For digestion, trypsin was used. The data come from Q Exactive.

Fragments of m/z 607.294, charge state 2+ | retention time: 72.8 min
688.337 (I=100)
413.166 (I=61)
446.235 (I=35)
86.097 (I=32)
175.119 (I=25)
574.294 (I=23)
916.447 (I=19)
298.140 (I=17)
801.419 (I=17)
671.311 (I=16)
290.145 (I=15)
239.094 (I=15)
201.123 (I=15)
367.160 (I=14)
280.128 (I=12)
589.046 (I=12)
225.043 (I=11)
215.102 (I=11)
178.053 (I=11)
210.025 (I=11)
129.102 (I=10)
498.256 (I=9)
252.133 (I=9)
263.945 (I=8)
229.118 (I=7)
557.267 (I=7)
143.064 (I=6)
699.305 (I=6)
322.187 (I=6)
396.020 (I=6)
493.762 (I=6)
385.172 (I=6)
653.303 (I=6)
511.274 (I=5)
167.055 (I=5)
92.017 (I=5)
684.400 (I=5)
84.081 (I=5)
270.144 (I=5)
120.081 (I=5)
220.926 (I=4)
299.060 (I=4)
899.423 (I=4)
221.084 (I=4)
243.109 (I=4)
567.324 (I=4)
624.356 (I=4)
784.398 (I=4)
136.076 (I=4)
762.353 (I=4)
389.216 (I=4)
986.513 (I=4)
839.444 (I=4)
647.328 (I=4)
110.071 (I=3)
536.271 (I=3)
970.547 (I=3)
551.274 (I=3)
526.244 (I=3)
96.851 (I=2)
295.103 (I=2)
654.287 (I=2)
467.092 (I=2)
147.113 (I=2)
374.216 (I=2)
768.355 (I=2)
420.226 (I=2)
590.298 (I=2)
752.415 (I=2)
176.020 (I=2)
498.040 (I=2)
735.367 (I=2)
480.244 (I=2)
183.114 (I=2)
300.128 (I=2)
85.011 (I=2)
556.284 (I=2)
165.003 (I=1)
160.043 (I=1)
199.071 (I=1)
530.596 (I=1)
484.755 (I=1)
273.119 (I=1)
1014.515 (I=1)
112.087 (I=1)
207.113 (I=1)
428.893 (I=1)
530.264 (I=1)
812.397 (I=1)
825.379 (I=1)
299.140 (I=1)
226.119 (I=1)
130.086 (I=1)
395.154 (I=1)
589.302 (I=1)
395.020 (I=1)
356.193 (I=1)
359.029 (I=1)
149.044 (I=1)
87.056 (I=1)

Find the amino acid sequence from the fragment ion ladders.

Precursor record: m/z 607.294 | charge 2+ | neutral mass 1212.573 Da.

y series, reading in from the C-terminus, initial value water plus a proton (19.018):
y1 175.119: +156.101 = R
y2 290.145: +115.026 = D
y3 389.216: +99.071 = V
y4 446.235: +57.019 = G
y5 574.294: +128.059 = Q
y6 688.337: +114.043 = N
y7 801.419: +113.082 = L/I
y8 916.447: +115.028 = D
Subtract the last y ion from the whole peptide (MH+): 297.13 = an unread stretch

b ladder (N-terminus first), start = proton (1.007):
b 199.071: +198.064 = an unread stretch
b 298.140: +99.069 = V
b 413.166: +115.026 = D
b 768.355: +355.189 = an unread stretch
b 825.379: +57.024 = G
Last b -> MH+ - H2O (whole peptide): 370.19 = an unread stretch

The steps fix [gap 198.064]VDLNQGVDR, where a mass stands for residues that they leave open. I and L are not distinguished.

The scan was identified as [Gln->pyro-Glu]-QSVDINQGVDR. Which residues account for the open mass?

198.064 = [Gln->pyro-Glu]-QS (calculated 198.064)
Total: 1212.573 Da calculated, 1212.573 Da from the precursor.

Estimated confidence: 0.99
Peaks accounted for: y6 at 688.337, b4 at 413.166, y4 at 446.235, imm(L/I) at 86.097, y1 at 175.119, y5 at 574.294, y8 at 916.447, b3 at 298.140, y7 at 801.419, y6-NH3 at 671.311, y2 at 290.145, b3-H2O at 280.128, internal VD at 215.102, y5-NH3 at 557.267, a4 at 385.172, a3 at 270.144, y8-NH3 at 899.423, internal NQ at 243.109, y7-NH3 at 784.398, y3 at 389.216, b7 at 768.355, internal NQG at 300.128, y5-H2O at 556.284, b2 at 199.071, y2-NH3 at 273.119, imm(R-NH3) at 112.087, b8 at 825.379, b4-H2O at 395.154, internal INQ at 356.193, imm(N) at 87.056
Looks chimeric with: IDFSQLHQAR [z=2] - b2 at 229.118, y3 at 374.216, y4 at 511.274, y5 at 624.356, y6 at 752.415, y7 at 839.444, y8 at 986.513